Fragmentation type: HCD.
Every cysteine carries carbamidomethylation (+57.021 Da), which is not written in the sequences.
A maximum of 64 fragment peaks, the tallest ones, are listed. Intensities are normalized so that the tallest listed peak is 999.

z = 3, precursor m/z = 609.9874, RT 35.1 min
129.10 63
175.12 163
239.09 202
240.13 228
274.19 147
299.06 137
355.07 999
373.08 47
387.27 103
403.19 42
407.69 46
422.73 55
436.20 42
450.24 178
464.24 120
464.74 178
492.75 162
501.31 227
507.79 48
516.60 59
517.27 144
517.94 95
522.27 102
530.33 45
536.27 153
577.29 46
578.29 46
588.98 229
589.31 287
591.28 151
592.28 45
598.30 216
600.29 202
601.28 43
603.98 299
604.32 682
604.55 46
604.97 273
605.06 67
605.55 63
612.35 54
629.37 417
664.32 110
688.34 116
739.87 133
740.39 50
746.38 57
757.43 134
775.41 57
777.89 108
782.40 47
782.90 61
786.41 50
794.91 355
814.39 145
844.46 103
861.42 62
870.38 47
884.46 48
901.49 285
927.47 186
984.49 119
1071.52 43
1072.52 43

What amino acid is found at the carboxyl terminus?
Arginine, i.e. R.

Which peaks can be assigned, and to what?
* 175.12 = y1
* 274.19 = y2
* 387.27 = y3
* 501.31 = y4
* 629.37 = y5
* 757.43 = y6
* 844.46 = y7
* 422.73 = y7++
* 901.49 = y8
* 507.79 = y9++
* 746.38 = y14++
* 794.91 = y15++
* 240.13 = b2
* 814.39 = b8
* 407.69 = b8++
* 927.47 = b9
* 464.24 = b9++
* 984.49 = b10
* 492.75 = b10++
* 1071.52 = b11
* 536.27 = b11++
* 600.29 = b12++
* 664.32 = b13++
* 777.89 = b15++
* 612.35 = y5-NH3
* 884.46 = y8-NH3
* 786.41 = y15-NH3++
* 591.28 = b12-H2O++
* 603.98 = prec-H2O+++
* 604.32 = prec-NH3+++
* 1072.52 = b11 M+1

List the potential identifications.
(pyro)-QKPPHDGALGSQQNLVR
Estimated confidence: almost certain

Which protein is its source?
Protein cordon-bleu (COBL, O75128), residues 37 to 53.

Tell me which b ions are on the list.
b2, b8, b9, b10, b11, b12, b13 and b15.

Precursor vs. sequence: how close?
The computed m/z is 609.9869; the error is therefore +0.9 ppm.

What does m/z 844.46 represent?
m/z 844.46: y7, the last 7 residues (SQQNLVR), charge 1+.